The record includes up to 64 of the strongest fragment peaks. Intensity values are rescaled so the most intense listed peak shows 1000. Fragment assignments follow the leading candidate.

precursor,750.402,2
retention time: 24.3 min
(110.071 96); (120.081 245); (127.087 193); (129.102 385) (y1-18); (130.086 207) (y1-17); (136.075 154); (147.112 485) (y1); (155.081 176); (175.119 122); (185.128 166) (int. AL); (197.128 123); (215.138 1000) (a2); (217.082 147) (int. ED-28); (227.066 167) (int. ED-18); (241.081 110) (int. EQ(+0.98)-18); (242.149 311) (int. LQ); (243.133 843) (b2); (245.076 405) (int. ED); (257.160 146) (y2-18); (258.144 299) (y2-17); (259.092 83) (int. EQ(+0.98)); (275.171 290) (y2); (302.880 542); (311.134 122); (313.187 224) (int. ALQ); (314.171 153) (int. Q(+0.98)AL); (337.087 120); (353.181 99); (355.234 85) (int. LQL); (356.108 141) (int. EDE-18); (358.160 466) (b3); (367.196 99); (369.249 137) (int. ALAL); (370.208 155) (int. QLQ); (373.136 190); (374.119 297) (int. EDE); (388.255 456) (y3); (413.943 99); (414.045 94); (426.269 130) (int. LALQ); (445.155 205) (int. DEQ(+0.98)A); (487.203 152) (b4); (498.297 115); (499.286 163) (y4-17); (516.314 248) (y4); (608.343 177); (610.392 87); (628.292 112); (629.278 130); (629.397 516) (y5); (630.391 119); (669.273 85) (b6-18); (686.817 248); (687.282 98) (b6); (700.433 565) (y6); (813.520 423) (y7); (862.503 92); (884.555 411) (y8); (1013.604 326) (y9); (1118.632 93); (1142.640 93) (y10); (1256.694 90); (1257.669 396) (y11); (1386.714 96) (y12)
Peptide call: IEDEQ(+0.98)ALALQLQK
Posterior probability: 99%
Other possibilities: none in contention
Modified residues: deamidation on Q5
Molecular formula: C65H110N16O24
Explained intensity: 75%
Bonds covered: 12 of 12
Source protein: Myosin-6 (Myh6, Q02566)
Location: 1096-1108
Protein's organism: Mus musculus
Stretches of unproven order: none

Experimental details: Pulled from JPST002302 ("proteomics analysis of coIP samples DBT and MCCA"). Organism of origin: Mus musculus. Conditions of this sample: treatment: IgG control pull-down. The digesting enzyme was trypsin. Spectra were recorded on Q Exactive using HCD fragmentation.